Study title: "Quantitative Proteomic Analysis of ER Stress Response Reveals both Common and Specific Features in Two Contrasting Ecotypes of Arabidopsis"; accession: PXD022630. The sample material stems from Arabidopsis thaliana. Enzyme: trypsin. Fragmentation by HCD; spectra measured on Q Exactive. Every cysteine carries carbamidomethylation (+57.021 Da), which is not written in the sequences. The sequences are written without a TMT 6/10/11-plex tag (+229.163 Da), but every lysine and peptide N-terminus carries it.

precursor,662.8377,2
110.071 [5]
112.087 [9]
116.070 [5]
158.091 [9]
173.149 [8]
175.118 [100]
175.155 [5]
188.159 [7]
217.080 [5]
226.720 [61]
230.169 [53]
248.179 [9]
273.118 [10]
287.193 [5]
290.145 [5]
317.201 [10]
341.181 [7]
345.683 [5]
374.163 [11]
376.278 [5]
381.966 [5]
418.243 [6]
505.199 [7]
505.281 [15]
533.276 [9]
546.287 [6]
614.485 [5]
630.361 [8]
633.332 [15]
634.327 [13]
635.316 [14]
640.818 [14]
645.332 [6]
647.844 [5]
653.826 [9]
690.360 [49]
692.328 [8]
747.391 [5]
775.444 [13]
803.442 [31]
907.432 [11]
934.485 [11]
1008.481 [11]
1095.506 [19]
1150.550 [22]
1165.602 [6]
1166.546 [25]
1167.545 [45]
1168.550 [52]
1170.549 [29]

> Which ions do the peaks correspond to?
175.118 is y1 +R, 290.145 is y2 +D, 635.316 is y5 +IMT, 692.328 is y6 +G, 907.432 is y8 +SQ, 1008.481 is y9 +T, 317.201 is b1 +S, 418.243 is b2 +T, 505.281 is b3 +S, 633.332 is b4 +Q, 690.360 is b5 +G, 803.442 is b6 +I, 934.485 is b7 +M, 1150.550 is b9 +TD, 158.091 is y1-NH3, 273.118 is y2-NH3, 374.163 is y3-NH3, 505.199 is y4-NH3, 775.444 is a6, 653.826 is p-H2O^2, 217.080 is int TD, 112.087 is imm. R-NH3, 230.169 is cleaved tag, 634.327 is b4 isotope

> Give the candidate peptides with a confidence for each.
* STSQGIMTDR, 0.99

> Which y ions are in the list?
y1, y2, y5, y6, y8 and y9.

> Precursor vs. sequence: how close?
We calculate m/z 662.8401, so the error is -3.6 ppm.